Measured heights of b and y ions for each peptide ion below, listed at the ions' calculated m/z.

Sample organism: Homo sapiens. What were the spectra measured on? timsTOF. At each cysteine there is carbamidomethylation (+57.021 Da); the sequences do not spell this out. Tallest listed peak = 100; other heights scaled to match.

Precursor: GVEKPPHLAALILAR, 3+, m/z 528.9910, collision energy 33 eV
359.2401 25 y3
373.2032 27 b7^2
465.2638 31 b9^2
472.3242 41 y4
489.3164 27 y9^2
511.2875 16 b5
537.8428 25 y10^2
585.4083 40 y5
586.3691 100 y11^2
608.3402 29 b6
650.4166 27 y12^2
656.4454 35 y6
705.9270 30 b14^2
727.4825 87 y7
745.3992 16 b7
840.5665 44 y8
858.4832 14 b8
977.6255 25 y9
1074.6782 41 y10
1171.7310 24 y11

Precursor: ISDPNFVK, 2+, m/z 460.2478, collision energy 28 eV
316.1503 87 b3
393.2496 100 y3
507.2926 42 y4
527.2460 92 b5
604.3453 72 y5
719.3723 45 y6
806.4043 49 y7

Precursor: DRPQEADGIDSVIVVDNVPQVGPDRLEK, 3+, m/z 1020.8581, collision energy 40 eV
569.8144 27 y10^2
676.3701 21 y12^2
757.4203 48 y6
797.9072 49 b15^2
814.4418 35 y7
869.3748 11 b8
913.5101 42 y8
961.9763 72 b18^2
1097.4858 52 b10
1124.0662 100 b21^2
1138.6215 65 y10
1237.6899 27 y11
1283.5862 41 b12
1466.7598 54 y13

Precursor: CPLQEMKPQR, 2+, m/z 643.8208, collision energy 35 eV
258.0907 100 b2
371.1747 100 b3
400.2303 79 y3
499.2333 74 b4
528.3253 27 y4
628.2759 9 b5
759.3164 35 b6
788.4083 47 y6
916.4669 30 y7
1029.5510 9 y8

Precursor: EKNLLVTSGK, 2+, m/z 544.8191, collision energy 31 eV
258.1448 15 b2
291.1663 48 y3
372.1878 53 b3
392.2140 69 y4
485.2718 33 b4
491.2824 36 y5
598.3559 35 b5
604.3665 81 y6
717.4505 100 y7
831.4935 49 y8
959.5884 37 y9

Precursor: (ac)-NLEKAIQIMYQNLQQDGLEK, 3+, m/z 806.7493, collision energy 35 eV
399.1874 79 b3
598.3195 70 b5
711.4036 85 b6
790.3929 98 y13^2
801.4214 100 b13^2
817.4050 48 y7
854.4222 19 y14^2
910.9642 74 y15^2
929.4800 24 b15^2
930.4891 71 y8
946.4827 54 y16^2
1044.5320 22 y9
1075.0515 98 y18^2
1083.5867 44 b9

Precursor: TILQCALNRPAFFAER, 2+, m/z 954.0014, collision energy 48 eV
328.2231 76 b3
456.2816 73 b4
669.3355 54 y5
740.3726 92 y6
837.4254 100 y7
1291.6906 42 y11

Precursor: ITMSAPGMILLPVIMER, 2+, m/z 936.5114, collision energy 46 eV
435.2020 41 y3
504.2487 100 b5
744.4073 60 y6
789.3633 60 b8
857.4913 41 y7
902.4474 29 b9
970.5754 78 y8
1015.5315 55 b10
1083.6594 37 y9
1214.7000 77 y10
1368.7742 55 y12
1526.8433 10 y14

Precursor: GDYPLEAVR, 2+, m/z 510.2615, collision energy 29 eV
345.2245 52 y3
474.2671 48 y4
587.3511 53 y5
684.4039 100 y6
847.4672 20 y7